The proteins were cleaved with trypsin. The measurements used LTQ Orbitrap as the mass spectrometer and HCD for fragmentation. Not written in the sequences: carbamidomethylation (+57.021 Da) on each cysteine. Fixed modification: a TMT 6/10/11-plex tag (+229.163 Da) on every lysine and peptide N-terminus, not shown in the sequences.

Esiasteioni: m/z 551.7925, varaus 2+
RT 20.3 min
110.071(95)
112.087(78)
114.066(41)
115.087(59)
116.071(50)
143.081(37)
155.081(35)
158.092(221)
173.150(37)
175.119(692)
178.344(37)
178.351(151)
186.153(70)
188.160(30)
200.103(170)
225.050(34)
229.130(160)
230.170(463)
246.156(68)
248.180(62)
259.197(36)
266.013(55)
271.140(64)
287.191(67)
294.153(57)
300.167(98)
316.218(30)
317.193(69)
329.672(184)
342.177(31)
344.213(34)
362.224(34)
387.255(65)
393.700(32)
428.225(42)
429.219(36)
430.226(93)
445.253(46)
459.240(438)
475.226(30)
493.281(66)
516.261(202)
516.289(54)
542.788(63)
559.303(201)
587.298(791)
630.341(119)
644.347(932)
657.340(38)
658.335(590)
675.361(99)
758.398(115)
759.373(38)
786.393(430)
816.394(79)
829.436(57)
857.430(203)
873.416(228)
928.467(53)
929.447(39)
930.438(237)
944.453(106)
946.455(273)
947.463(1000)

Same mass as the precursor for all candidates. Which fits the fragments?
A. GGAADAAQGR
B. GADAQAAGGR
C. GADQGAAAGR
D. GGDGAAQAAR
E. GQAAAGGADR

GGDGAAQAAR, listed as D.

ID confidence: 99%
Fragment ions: {"imm(R-NH3)": 112.087, "int. AA-CO": 115.087, "int. AA": 143.081, "y1-NH3": 158.092, "y1": 175.119, "int. AQ": 200.103, "y2-NH3": 229.130, "cleaved tag": 230.170, "y2": 246.156, "a1": 259.197, "int. AAQ": 271.140, "b1": 287.191, "y3-NH3": 300.167, "a2": 316.218, "y3": 317.193, "int. AAQA": 342.177, "b2": 344.213, "y4-NH3": 428.225, "y4": 445.253, "b3": 459.240, "b4": 516.261, "y5": 516.289, "precursor-H2O++": 542.788, "a5": 559.303, "b5": 587.298, "a6": 630.341, "y7": 644.347, "b6": 658.335, "a7": 758.398, "y8": 759.373, "b7": 786.393, "y9": 816.394, "a8": 829.436, "b8": 857.430, "b9": 928.467}